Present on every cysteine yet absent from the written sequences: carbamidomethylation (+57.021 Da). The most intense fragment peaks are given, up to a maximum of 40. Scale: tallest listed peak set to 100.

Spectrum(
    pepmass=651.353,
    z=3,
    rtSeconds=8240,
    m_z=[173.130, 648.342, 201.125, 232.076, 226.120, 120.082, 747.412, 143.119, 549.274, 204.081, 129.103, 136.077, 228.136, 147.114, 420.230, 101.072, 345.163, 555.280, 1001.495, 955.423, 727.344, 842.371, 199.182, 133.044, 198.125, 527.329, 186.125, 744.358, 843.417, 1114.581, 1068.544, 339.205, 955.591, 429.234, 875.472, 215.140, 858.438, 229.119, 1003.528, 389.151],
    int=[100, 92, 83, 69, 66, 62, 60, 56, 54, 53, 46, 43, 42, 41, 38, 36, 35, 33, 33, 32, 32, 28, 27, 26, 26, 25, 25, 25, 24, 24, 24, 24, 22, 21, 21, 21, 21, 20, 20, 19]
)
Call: GIPSGEAIILSAVNNFHGR
Match probability: 0.60
Annotation: imm. F (120.082), a2+ (143.119), y10-NH3++ (549.274), y9+ (1001.495), y6+ (744.358), y7+ (843.417), y10+ (1114.581)

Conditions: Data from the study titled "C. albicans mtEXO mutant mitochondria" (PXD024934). Biological source: Candida albicans. Experimental condition: material: isolated mitochondria; extract: FASP trypsin digest. The protease here was trypsin. MS2 spectra: HCD, acquired on LTQ Orbitrap Elite.